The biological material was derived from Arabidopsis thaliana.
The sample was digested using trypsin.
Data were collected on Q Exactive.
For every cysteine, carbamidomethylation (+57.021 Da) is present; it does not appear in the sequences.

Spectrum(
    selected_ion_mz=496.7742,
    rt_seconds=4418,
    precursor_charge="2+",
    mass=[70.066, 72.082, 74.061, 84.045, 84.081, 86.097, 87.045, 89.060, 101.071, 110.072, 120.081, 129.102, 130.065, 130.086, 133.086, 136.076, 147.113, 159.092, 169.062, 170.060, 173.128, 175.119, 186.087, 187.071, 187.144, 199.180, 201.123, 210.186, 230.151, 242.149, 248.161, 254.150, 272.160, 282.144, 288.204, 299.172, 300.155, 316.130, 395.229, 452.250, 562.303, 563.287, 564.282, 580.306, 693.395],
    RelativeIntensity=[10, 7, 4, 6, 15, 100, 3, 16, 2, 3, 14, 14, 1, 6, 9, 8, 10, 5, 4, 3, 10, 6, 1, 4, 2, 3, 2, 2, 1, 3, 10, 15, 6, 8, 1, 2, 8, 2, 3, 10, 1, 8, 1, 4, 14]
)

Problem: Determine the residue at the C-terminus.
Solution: Lysine, K.

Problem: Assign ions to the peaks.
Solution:
y1 +K 147.113
y2 +T 248.161
y3 +F 395.229
y4 +G 452.250
y5 +Q 580.306
y6 +L 693.395
b2 +(ac)-GS 187.071
b3 +L 300.155
y1-H2O 129.102
y1-NH3 130.086
y2-H2O 230.151
y5-H2O 562.303
y5-NH3 563.287
b2-H2O 169.062
b3-H2O 282.144
a3 272.160
internal SL-CO 173.128
internal QG 186.087
internal SL 201.123
internal LQ 242.149
internal LQG 299.172
imm T 74.061
imm Q-NH3 84.045
imm K-NH3 84.081
imm L/I 86.097
imm Q 101.071
imm F 120.081

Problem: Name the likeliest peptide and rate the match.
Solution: (ac)-GSLLQGFTK
Match confidence: 99%

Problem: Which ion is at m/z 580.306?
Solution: m/z 580.306 is identified as y5, representing the last 5 residues (QGFTK), charge 1+.

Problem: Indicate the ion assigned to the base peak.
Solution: m/z 86.097 is due to imm L/I, that is, the immonium ion of leucine or isoleucine.